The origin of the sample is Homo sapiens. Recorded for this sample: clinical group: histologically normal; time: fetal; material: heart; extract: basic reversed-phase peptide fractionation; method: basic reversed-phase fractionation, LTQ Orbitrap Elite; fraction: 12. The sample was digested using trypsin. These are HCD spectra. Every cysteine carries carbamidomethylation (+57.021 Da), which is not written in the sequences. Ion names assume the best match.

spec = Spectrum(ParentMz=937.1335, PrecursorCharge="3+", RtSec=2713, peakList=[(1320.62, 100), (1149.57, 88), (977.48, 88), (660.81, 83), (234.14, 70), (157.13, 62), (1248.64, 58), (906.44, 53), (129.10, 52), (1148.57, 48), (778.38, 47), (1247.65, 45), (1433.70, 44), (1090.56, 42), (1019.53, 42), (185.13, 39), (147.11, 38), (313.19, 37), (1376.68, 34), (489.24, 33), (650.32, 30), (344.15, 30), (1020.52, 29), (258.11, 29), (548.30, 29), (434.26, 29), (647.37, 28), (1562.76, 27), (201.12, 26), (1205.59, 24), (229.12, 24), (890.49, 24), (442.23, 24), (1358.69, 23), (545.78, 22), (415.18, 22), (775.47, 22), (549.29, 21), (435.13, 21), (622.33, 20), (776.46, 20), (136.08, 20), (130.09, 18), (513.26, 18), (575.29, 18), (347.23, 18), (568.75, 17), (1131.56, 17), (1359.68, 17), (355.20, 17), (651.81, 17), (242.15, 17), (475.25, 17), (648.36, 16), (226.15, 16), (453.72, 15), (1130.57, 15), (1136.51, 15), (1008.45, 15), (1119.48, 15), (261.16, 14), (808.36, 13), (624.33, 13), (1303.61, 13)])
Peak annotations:
147.11: y1 +K
234.14: y2 +S
347.23: y3 +L
434.26: y4 +S
548.30: y5 +N
647.37: y6 +V
775.47: y7 +K
890.49: y8 +D
1019.53: y9 +E
1148.57: y10 +E
1247.65: y11 +V
624.33: y11^2
1376.68: y12 +Q(+0.98)
185.13: b2 +AL
313.19: b3 +Q
442.23: b4 +E
513.26: b5 +A
650.32: b6 +H
778.38: b7 +Q
906.44: b8 +Q
453.72: b8^2
977.48: b9 +A
489.24: b9^2
1090.56: b10 +L
545.78: b10^2
1205.59: b11 +D
1320.62: b12 +D
660.81: b12^2
1433.70: b13 +L
1562.76: b14 +Q(+0.98)
129.10: y1-18
130.09: y1-17
1130.57: y10-18
651.81: b12-18^2
157.13: a2
622.33: a6
201.12: int(SL)
229.12: int(LD)
242.15: int(LQ)
258.11: int(QE)
344.15: int(LDD)
415.18: int(ALDD)
First choice: ALQEAHQQALDDLQ(+0.98)VEEDKVNSLSK
Certainty: strong, 95%
Chemical formula: C118H193N33O46
Share of listed intensity explained: 75%
Protein: Myosin-6 (MYH6, P13533)
Protein's organism: Homo sapiens
Observed mass: 2808.379 Da
Order not fixed by the main ion series: A1-L2